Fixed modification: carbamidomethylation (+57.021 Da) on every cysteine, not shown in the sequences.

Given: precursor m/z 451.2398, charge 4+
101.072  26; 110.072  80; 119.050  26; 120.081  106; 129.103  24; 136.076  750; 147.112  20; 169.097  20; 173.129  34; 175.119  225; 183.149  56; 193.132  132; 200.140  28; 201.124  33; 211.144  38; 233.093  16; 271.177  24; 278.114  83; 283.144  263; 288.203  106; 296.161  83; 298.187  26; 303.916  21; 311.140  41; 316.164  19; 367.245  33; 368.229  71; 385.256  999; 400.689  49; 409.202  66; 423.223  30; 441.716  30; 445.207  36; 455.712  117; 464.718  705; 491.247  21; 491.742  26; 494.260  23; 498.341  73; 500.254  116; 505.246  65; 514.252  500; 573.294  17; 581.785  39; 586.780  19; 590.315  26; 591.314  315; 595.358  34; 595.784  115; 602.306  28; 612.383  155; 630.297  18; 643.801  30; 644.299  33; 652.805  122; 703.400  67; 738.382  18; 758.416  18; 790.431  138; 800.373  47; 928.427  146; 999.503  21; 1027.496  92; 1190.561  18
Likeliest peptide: HTRFEEQVYNIPIR (0.99)
Formula: C81H124N24O23; Calculated mass: 1800.9271 Da; Precursor error: +1.6 ppm; Species: Mus musculus; Precursor neutral mass: 1800.930 Da; Residues whose order the peaks leave open: H1-E6
Assignments:
ion	m/z
y3	385.256
imm Y	136.076
b7²⁺	464.718
b8²⁺	514.252
y1	175.119
y5	612.383
b7	928.427
y3²⁺	193.132
b10²⁺	652.805
b7-H2O²⁺	455.712
b9²⁺	595.784
imm F	120.081
y2	288.203
b8	1027.496
internal YN	278.114
imm H	110.072
y4	498.341
y3-NH3	368.229
b8-H2O²⁺	505.246
internal IP-CO	183.149
b6²⁺	400.689
b6	800.373
internal IP	211.144
y5-NH3	595.358
b10-H2O²⁺ 13C	644.299
y3-H2O	367.245
b10-H2O²⁺	643.801
imm Q	101.072
y2-NH3	271.177
a8	999.503
b9-H2O²⁺	586.780
y6-NH3	758.416
b9	1190.561
Likely also present: YFPAFEK/2 at m/z 451.23, with y1 147.112, b2 311.140, y3 423.223, y4 494.260, y5 591.314, y6 738.382

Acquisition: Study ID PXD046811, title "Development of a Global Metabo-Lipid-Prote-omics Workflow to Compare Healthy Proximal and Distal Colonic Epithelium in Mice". Sample source (organism): Mus musculus. Sample conditions: genotype: wild type; health: healthy. Proteolysis was carried out with trypsin. Precursors were fragmented using HCD; instrument: Q Exactive HF-X.